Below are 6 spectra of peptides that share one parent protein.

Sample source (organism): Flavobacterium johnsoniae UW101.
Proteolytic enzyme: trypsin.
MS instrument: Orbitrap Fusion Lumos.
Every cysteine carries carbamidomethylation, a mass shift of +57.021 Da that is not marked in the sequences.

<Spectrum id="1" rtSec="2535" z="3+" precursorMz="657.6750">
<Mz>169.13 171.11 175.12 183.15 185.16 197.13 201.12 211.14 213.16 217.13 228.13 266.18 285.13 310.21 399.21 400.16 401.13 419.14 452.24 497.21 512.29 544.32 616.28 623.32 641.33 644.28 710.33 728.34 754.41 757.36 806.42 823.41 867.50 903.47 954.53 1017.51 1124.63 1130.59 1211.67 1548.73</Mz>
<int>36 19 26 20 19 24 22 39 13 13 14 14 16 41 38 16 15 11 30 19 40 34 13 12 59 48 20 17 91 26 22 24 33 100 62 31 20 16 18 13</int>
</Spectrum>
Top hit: LPVLSDESLNPFDHFIK - secure, 99%
Matched peaks:
903.47	y7
641.33	y5-H2O
644.28	internal PFDHF
310.21	b3
211.14	b2
169.13	internal PV-CO
544.32	y4
1017.51	y8
452.24	y7^2
757.36	internal PFDHFI
197.13	internal PV
823.41	b8-H2O
806.42	y6
201.12	internal LS
183.15	a2
185.16	internal VL-CO
497.21	internal PFDH
400.16	internal FDH
285.13	internal HF
1130.59	y9
228.13	internal LN
1548.73	y13
213.16	internal VL
419.14	internal SDES

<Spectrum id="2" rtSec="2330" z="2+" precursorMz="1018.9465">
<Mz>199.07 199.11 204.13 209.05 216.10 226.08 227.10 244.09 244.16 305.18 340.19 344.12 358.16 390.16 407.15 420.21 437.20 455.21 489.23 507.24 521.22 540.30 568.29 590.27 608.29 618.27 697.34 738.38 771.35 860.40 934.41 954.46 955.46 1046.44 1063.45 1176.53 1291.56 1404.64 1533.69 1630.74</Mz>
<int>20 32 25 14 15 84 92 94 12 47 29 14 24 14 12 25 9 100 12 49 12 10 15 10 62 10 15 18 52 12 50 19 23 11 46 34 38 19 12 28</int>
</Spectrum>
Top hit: ENYPELDIEYYTSDTGK - secure, 99%
Matched peaks:
455.21	internal PELD
244.09	b2
227.10	internal PE
226.08	b2-H2O
608.29	y6
771.35	y7
934.41	y8
507.24	y5
305.18	y3
1063.45	y9
1291.56	y11
1176.53	y10
199.11	internal PE-CO
340.19	internal PEL
1630.74	y14
420.21	y4
204.13	y2
358.16	internal ELD
1404.64	y12
568.29	internal PELDI
697.34	internal PELDIE
216.10	a2
390.16	internal YPE
489.23	y5-H2O
407.15	b3
521.22	internal DIEY
1533.69	y13
590.27	y6-H2O

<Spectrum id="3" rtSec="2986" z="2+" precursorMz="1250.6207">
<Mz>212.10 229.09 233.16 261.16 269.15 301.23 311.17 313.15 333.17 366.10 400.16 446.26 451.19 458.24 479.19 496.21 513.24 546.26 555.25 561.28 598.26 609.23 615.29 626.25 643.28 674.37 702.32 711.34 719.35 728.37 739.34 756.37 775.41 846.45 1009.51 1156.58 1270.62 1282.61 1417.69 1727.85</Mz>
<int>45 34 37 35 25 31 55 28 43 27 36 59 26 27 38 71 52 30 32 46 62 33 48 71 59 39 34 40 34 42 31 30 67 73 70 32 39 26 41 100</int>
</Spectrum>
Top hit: FLGNNNIPNVFNFYATLDLGEK - secure, 99%
Matched peaks:
1727.85	y15
846.45	y8
496.21	internal NFYA
1009.51	y9
775.41	y7
643.28	b6-NH3
446.26	y4
311.17	internal PNV
561.28	y5
212.10	internal PN
333.17	y3
1417.69	y12
1270.62	y11
674.37	y6
233.16	a2
400.16	internal GNNN
261.16	b2
719.35	internal PNVFNF
229.09	internal NN
1156.58	y10
546.26	b5
756.37	b7-NH3
458.24	internal PNVF

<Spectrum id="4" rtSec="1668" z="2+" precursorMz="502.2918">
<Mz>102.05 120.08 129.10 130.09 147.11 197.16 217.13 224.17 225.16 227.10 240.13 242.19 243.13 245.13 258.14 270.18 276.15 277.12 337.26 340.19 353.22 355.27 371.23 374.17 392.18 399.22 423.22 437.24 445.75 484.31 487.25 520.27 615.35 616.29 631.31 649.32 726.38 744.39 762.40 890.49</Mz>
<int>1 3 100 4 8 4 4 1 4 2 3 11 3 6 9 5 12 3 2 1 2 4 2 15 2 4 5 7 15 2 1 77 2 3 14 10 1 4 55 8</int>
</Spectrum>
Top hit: LKLEPFEK - secure, 99%
Matched peaks:
129.10	y1-H2O
520.27	y4
762.40	y6
374.17	internal EPF
445.75	y7^2
631.31	y5-H2O
276.15	y2
242.19	b2
649.32	y5
258.14	y2-H2O
147.11	y1
890.49	y7
437.24	y7-NH3^2
245.13	internal PF
423.22	y3
130.09	y1-NH3
217.13	internal PF-CO
355.27	b3
225.16	b2-NH3
744.39	y6-H2O
120.08	Imm-F
243.13	internal LE
277.12	internal FE
371.23	internal KLE
337.26	b3-H2O
484.31	b4
227.10	internal EP
353.22	internal KLE-H2O
224.17	b2-H2O
102.05	Imm-E
487.25	internal LEPF
340.19	internal LEP

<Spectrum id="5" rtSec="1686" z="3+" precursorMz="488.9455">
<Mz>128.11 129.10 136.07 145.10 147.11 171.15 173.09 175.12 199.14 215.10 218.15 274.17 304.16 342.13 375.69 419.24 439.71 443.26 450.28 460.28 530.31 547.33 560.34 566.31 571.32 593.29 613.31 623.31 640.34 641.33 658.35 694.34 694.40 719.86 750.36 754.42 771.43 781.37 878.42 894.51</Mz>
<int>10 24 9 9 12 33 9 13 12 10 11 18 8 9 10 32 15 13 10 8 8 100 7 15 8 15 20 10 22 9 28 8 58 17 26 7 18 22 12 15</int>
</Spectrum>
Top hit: KSNIQSIFPFRK - secure, 99%
Matched peaks:
547.33	y4
694.40	y5
658.35	b6
129.10	y1-H2O
640.34	b6-H2O
771.43	b7
274.17	y4^2
894.51	y7
443.26	b4
147.11	y1
450.28	y3
571.32	b5
530.31	y4-NH3

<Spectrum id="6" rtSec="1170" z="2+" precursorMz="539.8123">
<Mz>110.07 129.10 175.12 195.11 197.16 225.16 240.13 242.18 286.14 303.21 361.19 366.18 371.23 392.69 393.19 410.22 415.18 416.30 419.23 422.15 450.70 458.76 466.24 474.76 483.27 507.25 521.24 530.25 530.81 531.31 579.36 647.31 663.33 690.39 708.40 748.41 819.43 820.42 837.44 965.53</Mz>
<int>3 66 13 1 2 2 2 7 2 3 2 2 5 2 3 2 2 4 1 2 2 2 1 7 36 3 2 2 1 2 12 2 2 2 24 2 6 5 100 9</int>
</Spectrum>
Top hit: IKEEYIKR - secure, 99%
Matched peaks:
837.44	y6
483.27	y7^2
708.40	y5
175.12	y1
579.36	y4
965.53	y7
242.18	b2
474.76	y7-NH3^2
819.43	y6-H2O
371.23	b3
820.42	y6-NH3
416.30	y3
303.21	y2
690.39	y5-H2O
663.33	b5
531.31	prec-H2O^2 isotope
410.22	y6-H2O^2
422.15	internal EEY
225.16	b2-NH3
419.23	y6^2
530.81	prec-H2O^2

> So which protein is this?
Phosphoadenosine phosphosulfate reductase (Fjoh_3011, A5FFI6).

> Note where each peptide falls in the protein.
ENYPELDIEYYTSDTGK (25-41), LPVLSDESLNPFDHFIK (64-80), LKLEPFEK (98-105), KSNIQSIFPFRK (131-142), FLGNNNIPNVFNFYATLDLGEK (153-174), IKEEYIKR (331-338).

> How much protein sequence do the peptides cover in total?
84 out of 368 residues (23%).